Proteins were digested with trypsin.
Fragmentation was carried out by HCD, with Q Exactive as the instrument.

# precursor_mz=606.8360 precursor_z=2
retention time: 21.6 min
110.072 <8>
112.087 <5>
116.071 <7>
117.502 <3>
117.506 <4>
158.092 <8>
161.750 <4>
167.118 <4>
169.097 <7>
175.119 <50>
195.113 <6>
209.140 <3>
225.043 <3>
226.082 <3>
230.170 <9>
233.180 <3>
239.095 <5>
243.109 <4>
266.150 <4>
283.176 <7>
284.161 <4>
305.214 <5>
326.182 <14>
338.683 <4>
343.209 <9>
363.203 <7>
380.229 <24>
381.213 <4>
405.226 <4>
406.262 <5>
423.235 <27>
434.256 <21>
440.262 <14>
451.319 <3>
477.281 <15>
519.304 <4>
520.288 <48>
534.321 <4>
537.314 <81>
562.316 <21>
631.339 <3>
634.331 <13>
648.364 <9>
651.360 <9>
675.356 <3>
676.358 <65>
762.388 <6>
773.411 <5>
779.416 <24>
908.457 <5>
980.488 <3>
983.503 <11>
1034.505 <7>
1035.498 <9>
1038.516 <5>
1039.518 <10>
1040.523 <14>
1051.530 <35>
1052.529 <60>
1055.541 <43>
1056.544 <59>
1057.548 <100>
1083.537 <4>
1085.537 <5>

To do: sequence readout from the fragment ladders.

Given a precursor m/z of 606.8360 and a charge of 2+, the neutral mass equals 1211.657 Da.

The y series goes from the C-terminus, and its starting value is water plus a proton (19.018):
y1 175.119: +156.101 = R
y3 343.209: +168.090 = perhaps A + P (order unknown)
y4 440.262: +97.053 = P
y5 537.314: +97.052 = P
y6 651.360: +114.046 = N
y7 779.416: +128.056 = Q
MH+ exceeds the last y ion by 433.25, corresponding to E with the terminal +304.21

b series, N-terminal residue first, counted from a proton (1.007):
b1 434.256: +433.249 = E with the terminal +304.21
b2 562.316: +128.060 = Q
b3 676.358: +114.042 = N
b4 773.411: +97.053 = P

Together the steps give (+304.21)-EQNPP[gap 168.090]R, with each open stretch written as its mass.

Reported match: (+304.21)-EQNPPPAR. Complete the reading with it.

- PA: calculated 168.090, observed 168.090
The peptide's calculated mass is 1211.658 Da.

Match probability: 0.99
Identified fragments: [(175.119, "y1"), (343.209, "y3"), (440.262, "y4"), (537.314, "y5"), (651.360, "y6"), (326.182, "y6^2"), (779.416, "y7"), (434.256, "b1"), (562.316, "b2"), (676.358, "b3"), (773.411, "b4"), (158.092, "y1-NH3"), (423.235, "y4-NH3"), (520.288, "y5-NH3"), (634.331, "y6-NH3"), (762.388, "y7-NH3"), (406.262, "a1"), (534.321, "a2"), (648.364, "a3"), (167.118, "internal PP-CO"), (169.097, "internal PA"), (195.113, "internal PP"), (243.109, "internal QN"), (266.150, "internal PPA"), (363.203, "internal PPPA"), (112.087, "imm(R-NH3)"), (305.214, "intact tag")]